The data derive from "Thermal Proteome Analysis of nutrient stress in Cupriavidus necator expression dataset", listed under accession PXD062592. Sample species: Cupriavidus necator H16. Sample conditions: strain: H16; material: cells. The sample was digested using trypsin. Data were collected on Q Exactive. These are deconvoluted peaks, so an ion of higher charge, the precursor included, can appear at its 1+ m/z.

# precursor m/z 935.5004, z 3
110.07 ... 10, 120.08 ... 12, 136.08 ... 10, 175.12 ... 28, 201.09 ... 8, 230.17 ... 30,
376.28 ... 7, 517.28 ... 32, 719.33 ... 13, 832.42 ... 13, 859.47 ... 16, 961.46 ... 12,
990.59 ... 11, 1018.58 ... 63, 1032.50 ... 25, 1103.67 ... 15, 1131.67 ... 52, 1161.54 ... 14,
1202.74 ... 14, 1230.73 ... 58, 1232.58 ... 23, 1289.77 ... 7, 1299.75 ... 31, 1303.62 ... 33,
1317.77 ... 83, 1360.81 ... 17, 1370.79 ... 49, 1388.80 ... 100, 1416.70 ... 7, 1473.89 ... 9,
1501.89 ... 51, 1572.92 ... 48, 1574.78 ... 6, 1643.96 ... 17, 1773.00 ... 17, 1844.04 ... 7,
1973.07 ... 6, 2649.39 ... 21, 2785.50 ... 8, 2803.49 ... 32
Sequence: (tmt)-MNK(tmt)GELVSAIAAEAELSN(deam)AAAER
Confidence in the match: almost certain
Modified residues: a TMT 6/10/11-plex tag on the N-terminus, a TMT 6/10/11-plex tag on K3 and deamidation on N18
Monoisotopic mass: 2803.4792 Da
Mass error: +0.1 ppm
Matched intensity: 88%
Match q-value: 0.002
Protein's organism: Cupriavidus necator
Annotation: 175.12: y(1)+; 517.28: y(5)+; 719.33: y(7)+; 832.42: y(8)+; 961.46: y(9)+; 1032.50: y(10)+; 1161.54: y(11)+; 1232.58: y(12)+; 1303.62: y(13)+; 1416.70: y(14)+; 1574.78: y(16)+; 1018.58: b(5)+; 1131.67: b(6)+; 1230.73: b(7)+; 1317.77: b(8)+; 1388.80: b(9)+; 1501.89: b(10)+; 1572.92: b(11)+; 1643.96: b(12)+; 1773.00: b(13)+; 1844.04: b(14)+; 1299.75: b(8)-H2O+; 1370.79: b(9)-H2O+; 990.59: a(5)+; 1103.67: a(6)+; 1202.74: a(7)+; 1289.77: a(8)+; 1360.81: a(9)+; 1473.89: a(10)+; 201.09: int AE; 230.17: whole tag